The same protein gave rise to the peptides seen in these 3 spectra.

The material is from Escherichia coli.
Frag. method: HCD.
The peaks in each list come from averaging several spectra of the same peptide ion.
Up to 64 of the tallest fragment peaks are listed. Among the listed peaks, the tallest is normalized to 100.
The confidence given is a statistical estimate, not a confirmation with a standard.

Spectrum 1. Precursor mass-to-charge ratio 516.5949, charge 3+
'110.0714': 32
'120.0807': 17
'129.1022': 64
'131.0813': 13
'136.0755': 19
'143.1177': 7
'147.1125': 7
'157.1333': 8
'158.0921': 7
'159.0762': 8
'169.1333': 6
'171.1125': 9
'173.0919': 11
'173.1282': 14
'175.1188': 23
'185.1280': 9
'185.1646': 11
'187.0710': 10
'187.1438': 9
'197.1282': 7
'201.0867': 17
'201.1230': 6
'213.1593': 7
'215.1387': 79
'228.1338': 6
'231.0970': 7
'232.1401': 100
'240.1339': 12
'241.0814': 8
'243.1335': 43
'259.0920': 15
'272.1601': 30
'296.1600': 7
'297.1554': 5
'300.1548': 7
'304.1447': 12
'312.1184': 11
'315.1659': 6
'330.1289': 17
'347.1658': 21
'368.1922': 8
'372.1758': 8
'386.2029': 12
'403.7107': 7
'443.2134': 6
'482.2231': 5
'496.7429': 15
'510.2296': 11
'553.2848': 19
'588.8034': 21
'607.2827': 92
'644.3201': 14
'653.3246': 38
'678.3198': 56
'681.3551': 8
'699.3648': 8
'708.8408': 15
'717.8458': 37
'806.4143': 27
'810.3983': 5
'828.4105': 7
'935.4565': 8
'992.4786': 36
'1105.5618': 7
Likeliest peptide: IEEALGEKAPYN[Deamidated]GR (confidence 0.99)
Identified fragments:
y1	175.12
y2	232.14
y3	347.17
y4	510.23
y5	607.28
y5++	304.14
y6	678.32
y7	806.41
y7++	403.71
y8	935.46
y9	992.48
y9++	496.74
y10	1105.56
y10++	553.28
y11++	588.80
y12++	653.32
y13++	717.85
b2	243.13
b3	372.18
b4	443.21
y1-NH3	158.09
y12-H2O++	644.32
y13-H2O++	708.84
a2	215.14
int LG-CO	143.12
int AL-CO	157.13
int GE-CO	159.08
int LG	171.11
int EA-CO	173.09
int AL	185.13
int GE	187.07
int EA	201.09
int EE-CO	231.10
int EE-H2O	241.08
int EE	259.09
int GEK-H2O	297.16
int LGE	300.15
int EEA-H2O	312.12
int GEK	315.17
int EEA	330.13
int GEKA	386.20
imm. Y	136.08

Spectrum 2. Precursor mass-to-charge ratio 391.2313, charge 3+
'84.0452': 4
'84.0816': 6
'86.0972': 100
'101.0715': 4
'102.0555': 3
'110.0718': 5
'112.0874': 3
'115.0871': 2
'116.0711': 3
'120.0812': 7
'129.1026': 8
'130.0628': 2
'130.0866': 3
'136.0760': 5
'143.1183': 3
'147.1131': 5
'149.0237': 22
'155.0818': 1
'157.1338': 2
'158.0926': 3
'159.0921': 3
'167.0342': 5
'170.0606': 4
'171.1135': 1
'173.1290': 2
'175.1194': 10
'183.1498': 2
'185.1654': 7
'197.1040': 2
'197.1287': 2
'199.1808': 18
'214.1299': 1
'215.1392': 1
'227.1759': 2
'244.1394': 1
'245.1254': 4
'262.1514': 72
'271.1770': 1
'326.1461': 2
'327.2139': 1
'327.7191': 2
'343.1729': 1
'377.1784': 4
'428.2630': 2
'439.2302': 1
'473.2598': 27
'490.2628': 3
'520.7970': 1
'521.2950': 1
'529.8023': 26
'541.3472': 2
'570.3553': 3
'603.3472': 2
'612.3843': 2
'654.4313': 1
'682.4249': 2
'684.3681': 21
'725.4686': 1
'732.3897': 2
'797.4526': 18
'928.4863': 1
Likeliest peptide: IIGREIIDSR (confidence 0.99)
Identified fragments:
y1	175.12
y2	262.15
y3	377.18
y4	490.26
y5	603.35
y6	732.39
y8++	473.26
y9++	529.80
b2	227.18
b6	682.42
y1-NH3	158.09
y2-H2O	244.14
y2-NH3	245.13
y8-NH3	928.49
y9-H2O++	520.80
a2	199.18
a6	654.43
int IG-CO	143.12
int IG	171.11
int GR	214.13
int IGR	327.21
int GRE	343.17
imm. E-H2O	84.05
imm. L/I	86.10
imm. E	102.06
imm. R-NH3	112.09
y9-H2O++ 13C	521.30

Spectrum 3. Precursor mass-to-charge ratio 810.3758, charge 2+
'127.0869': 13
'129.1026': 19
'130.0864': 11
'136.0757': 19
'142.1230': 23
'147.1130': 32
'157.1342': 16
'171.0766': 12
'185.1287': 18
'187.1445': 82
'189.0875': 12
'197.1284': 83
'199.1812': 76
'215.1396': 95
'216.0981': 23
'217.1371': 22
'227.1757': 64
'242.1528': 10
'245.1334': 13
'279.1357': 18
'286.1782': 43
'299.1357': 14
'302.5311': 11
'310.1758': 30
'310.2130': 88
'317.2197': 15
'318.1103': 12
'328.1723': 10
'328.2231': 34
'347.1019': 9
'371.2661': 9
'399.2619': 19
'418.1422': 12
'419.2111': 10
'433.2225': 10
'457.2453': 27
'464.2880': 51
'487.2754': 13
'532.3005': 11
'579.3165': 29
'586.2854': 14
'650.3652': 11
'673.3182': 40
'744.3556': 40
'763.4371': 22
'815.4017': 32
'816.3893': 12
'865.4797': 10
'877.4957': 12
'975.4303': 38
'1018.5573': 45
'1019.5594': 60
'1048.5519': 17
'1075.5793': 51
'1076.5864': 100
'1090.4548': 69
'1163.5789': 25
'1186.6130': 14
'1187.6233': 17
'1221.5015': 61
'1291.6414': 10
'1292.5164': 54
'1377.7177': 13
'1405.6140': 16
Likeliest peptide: ITLAMDC[Carbamidomethyl]AASEFYK (confidence 0.99)
Identified fragments:
y1	147.11
y2	310.18
y3	457.25
y4	586.29
y5	673.32
y6	744.36
y7	815.40
y8	975.43
y9	1090.45
y10	1221.50
y11	1292.52
y12	1405.61
b2	215.14
b3	328.22
b4	399.26
y1-H2O	129.10
y1-NH3	130.09
b2-H2O	197.13
b3-H2O	310.21
a2	187.14
a4	371.27
int LA-CO	157.13
int LA	185.13
int TLA	286.18
int AMD	318.11
int DC[Carbamidomethyl]A	347.10
int DC[Carbamidomethyl]AA	418.14
imm. Y	136.08

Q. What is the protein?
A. Enolase (eno, P0A6P9).

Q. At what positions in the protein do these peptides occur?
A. IIGREIIDSR (7-16), ITLAMDCAASEFYK (241-254), IEEALGEKAPYNGR (412-425).

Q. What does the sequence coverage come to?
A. 38 of 432 residues covered (9%).